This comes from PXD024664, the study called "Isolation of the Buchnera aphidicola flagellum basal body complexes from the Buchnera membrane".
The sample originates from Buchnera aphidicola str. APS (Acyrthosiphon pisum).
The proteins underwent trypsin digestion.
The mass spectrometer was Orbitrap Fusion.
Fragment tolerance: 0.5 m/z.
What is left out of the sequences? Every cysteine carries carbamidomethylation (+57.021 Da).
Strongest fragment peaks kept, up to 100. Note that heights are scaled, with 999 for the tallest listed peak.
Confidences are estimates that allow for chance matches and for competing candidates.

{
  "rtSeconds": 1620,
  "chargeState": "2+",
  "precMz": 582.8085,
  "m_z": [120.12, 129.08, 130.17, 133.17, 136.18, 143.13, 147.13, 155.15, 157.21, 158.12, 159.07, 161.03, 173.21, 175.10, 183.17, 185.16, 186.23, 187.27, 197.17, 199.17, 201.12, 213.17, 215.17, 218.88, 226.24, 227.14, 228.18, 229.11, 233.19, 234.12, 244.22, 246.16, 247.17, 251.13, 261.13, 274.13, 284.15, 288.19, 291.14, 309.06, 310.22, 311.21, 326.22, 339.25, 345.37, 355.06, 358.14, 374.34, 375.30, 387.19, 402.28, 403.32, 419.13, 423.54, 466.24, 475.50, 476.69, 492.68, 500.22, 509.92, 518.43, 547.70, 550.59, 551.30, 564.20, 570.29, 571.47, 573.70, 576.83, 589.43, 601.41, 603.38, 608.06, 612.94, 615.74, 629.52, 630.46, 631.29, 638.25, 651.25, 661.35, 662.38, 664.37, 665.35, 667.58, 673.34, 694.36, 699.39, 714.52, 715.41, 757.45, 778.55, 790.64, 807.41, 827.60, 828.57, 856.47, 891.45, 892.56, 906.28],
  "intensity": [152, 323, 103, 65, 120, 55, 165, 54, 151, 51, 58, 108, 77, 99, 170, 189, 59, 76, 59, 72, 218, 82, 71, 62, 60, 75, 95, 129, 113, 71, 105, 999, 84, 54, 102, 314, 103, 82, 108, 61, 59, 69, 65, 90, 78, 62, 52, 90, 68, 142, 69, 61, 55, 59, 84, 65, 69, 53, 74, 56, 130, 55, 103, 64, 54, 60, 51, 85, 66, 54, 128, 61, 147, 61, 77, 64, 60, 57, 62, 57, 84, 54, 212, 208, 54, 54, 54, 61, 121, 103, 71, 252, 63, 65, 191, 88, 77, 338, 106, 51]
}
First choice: CILLM[Oxidation]VQSGK
Certainty: secure
PTMs: oxidation on M5
Formula: C49H89N13O15S2
Monoisotopic mass: 1163.6043 Da
Mass error: -1.5 ppm
Explained intensity: 31%
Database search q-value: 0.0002
Observed mass: 1163.602 Da
Order taken from the database: C1-I2, V6-Q7, S8-G9
Fragment assignments: [(246.16, "a_2"), (891.45, "y_8"), (129.08, "y_1-H2O"), (274.13, "b_2"), (778.55, "y_7"), (665.35, "y_6"), (147.13, "y_1"), (387.19, "b_3"), (518.43, "y_5"), (291.14, "y_3"), (892.56, "y_8+i"), (573.70, "precursor-H2O(2+)"), (856.47, "b_7-H2O")]